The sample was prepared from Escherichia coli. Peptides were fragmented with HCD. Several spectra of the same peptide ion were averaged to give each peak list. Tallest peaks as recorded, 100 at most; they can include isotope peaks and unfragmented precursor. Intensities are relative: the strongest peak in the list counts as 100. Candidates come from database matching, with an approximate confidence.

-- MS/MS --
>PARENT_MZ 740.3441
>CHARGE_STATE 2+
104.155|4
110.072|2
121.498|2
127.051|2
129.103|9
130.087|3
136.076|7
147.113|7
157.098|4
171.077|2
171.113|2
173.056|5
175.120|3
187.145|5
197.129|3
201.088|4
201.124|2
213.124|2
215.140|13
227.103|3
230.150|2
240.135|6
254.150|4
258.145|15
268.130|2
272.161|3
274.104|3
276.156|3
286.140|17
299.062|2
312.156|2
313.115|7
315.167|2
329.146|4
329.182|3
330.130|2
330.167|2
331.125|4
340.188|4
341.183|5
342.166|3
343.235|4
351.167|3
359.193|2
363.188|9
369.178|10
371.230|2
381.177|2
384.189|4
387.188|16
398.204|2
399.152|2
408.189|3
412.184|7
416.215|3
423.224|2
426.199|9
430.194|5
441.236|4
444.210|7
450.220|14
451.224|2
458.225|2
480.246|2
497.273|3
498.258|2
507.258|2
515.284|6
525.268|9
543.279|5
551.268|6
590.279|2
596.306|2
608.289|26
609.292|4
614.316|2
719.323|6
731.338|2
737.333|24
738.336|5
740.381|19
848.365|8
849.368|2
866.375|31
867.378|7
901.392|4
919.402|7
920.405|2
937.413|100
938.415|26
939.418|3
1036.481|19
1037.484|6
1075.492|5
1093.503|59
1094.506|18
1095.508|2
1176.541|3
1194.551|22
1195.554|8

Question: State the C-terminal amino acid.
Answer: Lysine, K.

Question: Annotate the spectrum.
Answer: 147.113 y1 +K, 276.156 y2 +E, 363.188 y3 +S, 450.220 y4 +S, 551.268 y5 +T, 608.289 y6 +G, 737.333 y7 +E, 866.375 y8 +E, 937.413 y9 +A, 1036.481 y10 +V, 1093.503 y11 +G, 1194.551 y12 +T, 173.056 b2 +GD, 286.140 b3 +L, 387.188 b4 +T, 444.210 b5 +G, 543.279 b6 +V, 614.316 b7 +A, 129.103 y1-H2O, 130.087 y1-NH3, 590.279 y6-H2O, 719.323 y7-H2O, 848.365 y8-H2O, 919.402 y9-H2O, 1075.492 y11-H2O, 1176.541 y12-H2O, 268.130 b3-H2O, 426.199 b5-H2O, 525.268 b6-H2O, 596.306 b7-H2O, 258.145 a3, 359.193 a4, 416.215 a5, 515.284 a6, 731.338 precursor-H2O++, 157.098 internal GV, 171.113 internal VA, 187.145 internal LT-CO, 197.129 internal LT-H2O, 201.088 internal AE, 215.140 internal LT, 254.150 internal LTG-H2O, 272.161 internal LTG, 312.156 internal DLT-H2O, 329.182 internal TGVA, 330.130 internal AEE, 330.167 internal DLT, 371.230 internal LTGV, 451.224 y4 iso1, 609.292 y6 iso1, 738.336 y7 iso1, 849.368 y8-H2O iso1, 867.378 y8 iso1, 920.405 y9-H2O iso1, 938.415 y9 iso1, 939.418 y9 iso2, 1037.484 y10 iso1, 1094.506 y11 iso1, 1095.508 y11 iso2, 1195.554 y12 iso1

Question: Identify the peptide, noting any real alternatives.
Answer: GDLTGVAEEGTSSEK
Estimated confidence: 0.99

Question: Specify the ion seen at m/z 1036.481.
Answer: That peak, m/z 1036.481, is y10: the last 10 residues (VAEEGTSSEK), charge 1+.

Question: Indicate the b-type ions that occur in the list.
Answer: b2, b3, b4, b5, b6 and b7.

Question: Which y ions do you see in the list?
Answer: y1, y2, y3, y4, y5, y6, y7, y8, y9, y10, y11 and y12.

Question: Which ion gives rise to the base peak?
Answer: m/z 937.413 is identified as y9, representing the last 9 residues (AEEGTSSEK), charge 1+.